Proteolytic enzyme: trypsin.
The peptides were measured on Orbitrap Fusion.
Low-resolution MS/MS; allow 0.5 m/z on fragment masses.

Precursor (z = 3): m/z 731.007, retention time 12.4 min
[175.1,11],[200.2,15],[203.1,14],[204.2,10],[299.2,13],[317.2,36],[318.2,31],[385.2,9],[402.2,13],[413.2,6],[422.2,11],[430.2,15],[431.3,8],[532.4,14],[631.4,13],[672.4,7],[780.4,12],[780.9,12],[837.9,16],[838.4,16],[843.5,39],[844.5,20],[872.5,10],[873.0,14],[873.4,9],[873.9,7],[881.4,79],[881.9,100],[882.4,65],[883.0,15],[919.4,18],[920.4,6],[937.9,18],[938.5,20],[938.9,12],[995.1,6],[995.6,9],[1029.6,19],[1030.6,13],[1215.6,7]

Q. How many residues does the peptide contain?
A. Residue count: 21.

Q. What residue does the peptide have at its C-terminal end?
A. Lysine, symbol K.

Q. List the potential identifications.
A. {"DSNISDTDEGKGEPDVTINGK": "confident"}

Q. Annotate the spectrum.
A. 204.2 (y2), 318.2 (y3), 431.3 (y4), 532.4 (y5), 631.4 (y6), 843.5 (y8), 422.2 (y8^2), 1029.6 (y10), 672.4 (y13^2), 780.4 (y15^2), 837.9 (y16^2), 995.1 (y19^2), 203.1 (b2), 317.2 (b3), 430.2 (b4), 299.2 (b3-H2O), 175.1 (a2), 402.2 (a4), 844.5 (y8 isotope), 1030.6 (y10 isotope)

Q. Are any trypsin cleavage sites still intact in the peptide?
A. 1: after K11.

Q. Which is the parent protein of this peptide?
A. Peptidase (Nmar_0333, A9A445), residues 36 to 56.